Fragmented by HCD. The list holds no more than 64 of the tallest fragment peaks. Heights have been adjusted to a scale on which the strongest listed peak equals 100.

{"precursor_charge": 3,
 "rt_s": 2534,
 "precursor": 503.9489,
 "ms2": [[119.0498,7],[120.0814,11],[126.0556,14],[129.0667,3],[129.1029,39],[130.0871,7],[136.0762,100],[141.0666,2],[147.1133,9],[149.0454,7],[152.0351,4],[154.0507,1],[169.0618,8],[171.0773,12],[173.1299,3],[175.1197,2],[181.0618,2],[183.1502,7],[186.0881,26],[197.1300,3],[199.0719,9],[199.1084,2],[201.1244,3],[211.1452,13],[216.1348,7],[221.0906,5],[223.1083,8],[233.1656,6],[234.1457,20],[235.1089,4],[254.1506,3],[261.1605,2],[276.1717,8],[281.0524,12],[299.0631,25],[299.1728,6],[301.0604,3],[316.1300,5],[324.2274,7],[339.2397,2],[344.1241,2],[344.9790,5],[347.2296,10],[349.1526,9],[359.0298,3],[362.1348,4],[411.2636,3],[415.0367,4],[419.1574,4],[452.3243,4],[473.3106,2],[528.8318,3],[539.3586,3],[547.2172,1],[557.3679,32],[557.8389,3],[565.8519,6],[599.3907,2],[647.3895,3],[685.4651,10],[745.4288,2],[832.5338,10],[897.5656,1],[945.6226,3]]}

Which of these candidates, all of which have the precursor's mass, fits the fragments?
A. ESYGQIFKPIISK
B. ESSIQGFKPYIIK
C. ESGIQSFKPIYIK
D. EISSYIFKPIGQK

A

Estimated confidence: very strong, 99%
Ion assignments: y1+ (147.11) | y2+ (234.15) | y3+ (347.23) | y5+ (557.37) | y6+ (685.47) | y7+ (832.53) | y8+ (945.62) | y8++ (473.31) | y10++ (565.85) | y11++ (647.39) | y1-H2O+ (129.10) | y1-NH3+ (130.09) | y2-H2O+ (216.13) | y5-H2O+ (539.36) | y9-NH3++ (528.83) | b2-H2O+ (199.07) | b3-H2O+ (362.13) | b4-H2O+ (419.16) | b5-H2O+ (547.22) | IS-CO internal (173.13) | PI-CO internal (183.15) | GQ internal (186.09) | IS internal (201.12) | PI internal (211.15) | IF-CO internal (233.17) | IF internal (261.16) | FK internal (276.17) | GQI internal (299.17) | PII internal (324.23) | KPI internal (339.24) | YGQ internal (349.15) | PIIS internal (411.26) | KPII internal (452.32) | imm. F (120.08) | imm. Y (136.08)